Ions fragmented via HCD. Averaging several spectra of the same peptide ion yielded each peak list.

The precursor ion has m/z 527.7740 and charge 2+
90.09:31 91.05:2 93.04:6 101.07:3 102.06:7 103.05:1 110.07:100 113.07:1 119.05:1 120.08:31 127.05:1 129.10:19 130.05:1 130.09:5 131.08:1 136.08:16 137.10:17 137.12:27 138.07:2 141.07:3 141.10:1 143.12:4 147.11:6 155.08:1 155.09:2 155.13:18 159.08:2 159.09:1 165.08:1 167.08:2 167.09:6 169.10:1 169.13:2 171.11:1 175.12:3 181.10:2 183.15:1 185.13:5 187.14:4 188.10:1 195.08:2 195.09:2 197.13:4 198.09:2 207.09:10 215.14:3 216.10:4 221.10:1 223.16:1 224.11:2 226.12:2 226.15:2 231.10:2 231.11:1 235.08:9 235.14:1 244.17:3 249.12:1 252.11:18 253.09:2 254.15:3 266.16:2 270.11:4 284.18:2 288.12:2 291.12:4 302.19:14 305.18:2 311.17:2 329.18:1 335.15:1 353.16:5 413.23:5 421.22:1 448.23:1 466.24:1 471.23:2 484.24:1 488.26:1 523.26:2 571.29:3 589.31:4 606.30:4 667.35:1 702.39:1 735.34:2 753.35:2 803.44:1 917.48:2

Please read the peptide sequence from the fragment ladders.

From precursor m/z 527.7740 and charge 2+, the neutral mass comes to 1053.533 Da.

y series, C-terminal end first, starting from the mass of water plus a proton (19.018):
y1 155.13: +136.11 = K(+8.01)
y2 302.19: +147.06 = F
y ion 589.31: +287.12 = perhaps T + W (order unknown)
y ion 702.39: +113.08 = L/I
y ion 803.44: +101.05 = T
y ion 917.48: +114.04 = N
Step from the last y ion to MH+: 137.06 = H

b ladder (N-terminus first), start = proton (1.007):
b2 252.11: +251.10 = perhaps H + N (order unknown)
b3 353.16: +101.05 = T
b4 466.24: +113.08 = L/I
b5 523.26: +57.02 = G
b7 753.35: +230.09 = perhaps E + T, or M + V (order unknown)
From the last b ion to the whole peptide (MH+ - H2O): 283.18 = an unread stretch

The steps fix HNTLG<230.09>FK(+8), where a mass stands for residues that they leave open. Any L could be I.

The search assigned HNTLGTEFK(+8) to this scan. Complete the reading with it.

Gap 230.09 -> TE (230.090)
Whole peptide: calculated 1053.533 Da, measured 1053.533.

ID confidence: 0.99
Marked peaks: {"155.13": "y1", "302.19": "y2", "589.31": "y5", "702.39": "y6", "803.44": "y7", "917.48": "y8", "252.11": "b2", "353.16": "b3", "466.24": "b4", "523.26": "b5", "753.35": "b7", "137.12": "y1-H2O", "284.18": "y2-H2O", "413.23": "y3-H2O", "571.29": "y5-H2O", "235.08": "b2-NH3", "335.15": "b3-H2O", "448.23": "b4-H2O", "606.30": "b6-H2O", "735.34": "b7-H2O", "224.11": "a2", "131.08": "int. GT-CO", "141.07": "int. GT-H2O", "143.12": "int. LG-CO", "159.08": "int. GT", "171.11": "int. LG", "187.14": "int. TL-CO", "188.10": "int. NT-CO", "197.13": "int. TL-H2O", "198.09": "int. NT-H2O", "215.14": "int. TL", "216.10": "int. NT", "231.10": "int. TE", "270.11": "int. GTE-H2O", "288.12": "int. GTE", "311.17": "int. NTL-H2O", "329.18": "int. NTL", "102.06": "immonium E", "110.07": "immonium H", "120.08": "immonium F"}